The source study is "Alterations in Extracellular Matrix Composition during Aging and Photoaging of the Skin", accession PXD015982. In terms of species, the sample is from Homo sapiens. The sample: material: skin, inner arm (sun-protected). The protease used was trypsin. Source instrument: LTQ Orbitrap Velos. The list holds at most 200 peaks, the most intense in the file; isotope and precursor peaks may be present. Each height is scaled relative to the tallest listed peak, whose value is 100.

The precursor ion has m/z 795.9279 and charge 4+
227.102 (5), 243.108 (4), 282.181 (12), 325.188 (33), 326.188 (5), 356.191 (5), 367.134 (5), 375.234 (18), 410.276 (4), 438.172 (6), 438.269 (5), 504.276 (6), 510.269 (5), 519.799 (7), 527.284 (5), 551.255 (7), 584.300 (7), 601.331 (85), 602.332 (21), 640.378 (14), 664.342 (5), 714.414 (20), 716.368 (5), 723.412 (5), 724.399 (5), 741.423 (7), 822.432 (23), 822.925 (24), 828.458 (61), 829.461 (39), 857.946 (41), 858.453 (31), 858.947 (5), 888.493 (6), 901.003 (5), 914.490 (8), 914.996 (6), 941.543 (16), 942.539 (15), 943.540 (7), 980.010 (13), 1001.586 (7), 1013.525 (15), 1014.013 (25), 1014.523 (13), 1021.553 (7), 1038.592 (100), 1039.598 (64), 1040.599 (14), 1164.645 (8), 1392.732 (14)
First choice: K[+57.0215]LNNLTFLYLDHNALESVPLNLPESLR
Probability correct: 35%
Other candidates: [+57.0215]-KLNNLTFLYLDHNALESVPLNLPESLR, 35%
Positional isomers that this scan does not fully resolve.
Precursor neutral mass: 3179.682 Da
Assignments for the first candidate: 1038.592 y9, 601.331 y5, 1039.598 y9 M+1, 828.458 y7, 857.946 b14++, 829.461 y7 M+1, 325.188 internal PLN, 858.453 b14++ M+1, 1014.013 b17-NH3++, 822.432 b13++, 602.332 y5 M+1, 714.414 y6, 375.234 y3, 941.543 y8, 942.539 y8 M+1, 1013.525 b17-H2O++, 1040.599 y9 M+2, 640.378 b5, 1014.523 b17-NH3++ M+1, 282.181 b2-NH3, 1164.645 b9, 914.490 b15++, 519.799 y9++, 1001.586 b8, 584.300 y5-NH3, 943.540 y8 M+2, 741.423 b6, 504.276 y4, 888.493 b7, 914.996 b15++ M+1, 438.172 internal DHNA, 858.947 b14++ M+2, 438.269 internal PLNL, 227.102 internal PE, 723.412 b6-H2O, 367.134 internal DHN, 326.188 internal PLN M+1, 724.399 b6-NH3, 510.269 b4-NH3